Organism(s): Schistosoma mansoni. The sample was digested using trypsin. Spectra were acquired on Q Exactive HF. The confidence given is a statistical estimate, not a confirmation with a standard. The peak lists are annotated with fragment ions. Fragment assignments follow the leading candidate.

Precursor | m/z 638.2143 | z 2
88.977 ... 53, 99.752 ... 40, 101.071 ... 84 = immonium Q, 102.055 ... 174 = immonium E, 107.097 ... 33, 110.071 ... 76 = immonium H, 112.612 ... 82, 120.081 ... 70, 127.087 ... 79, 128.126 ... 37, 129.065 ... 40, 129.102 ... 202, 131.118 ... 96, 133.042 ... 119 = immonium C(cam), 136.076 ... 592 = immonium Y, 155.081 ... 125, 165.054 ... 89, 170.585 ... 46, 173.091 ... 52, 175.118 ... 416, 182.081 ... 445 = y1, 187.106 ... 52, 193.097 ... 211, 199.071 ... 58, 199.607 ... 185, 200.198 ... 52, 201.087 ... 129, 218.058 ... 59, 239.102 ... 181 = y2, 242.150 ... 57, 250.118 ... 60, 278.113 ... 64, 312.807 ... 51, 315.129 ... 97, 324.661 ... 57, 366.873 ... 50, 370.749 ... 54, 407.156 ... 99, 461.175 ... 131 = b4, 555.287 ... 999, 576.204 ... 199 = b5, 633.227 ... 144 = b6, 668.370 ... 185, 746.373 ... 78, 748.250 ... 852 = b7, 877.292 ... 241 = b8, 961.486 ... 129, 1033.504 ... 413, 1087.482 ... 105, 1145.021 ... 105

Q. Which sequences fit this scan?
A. [Gln->pyro-Glu]-QPDHDGDEC[Carbamidomethyl]GY 99%

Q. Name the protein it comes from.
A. T-complex protein 1 subunit alpha (TCP-1A, Q94757), residues 535 to 545; the same sequence is also encoded elsewhere (other genes: 1).

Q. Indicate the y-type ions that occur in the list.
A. y1 and y2.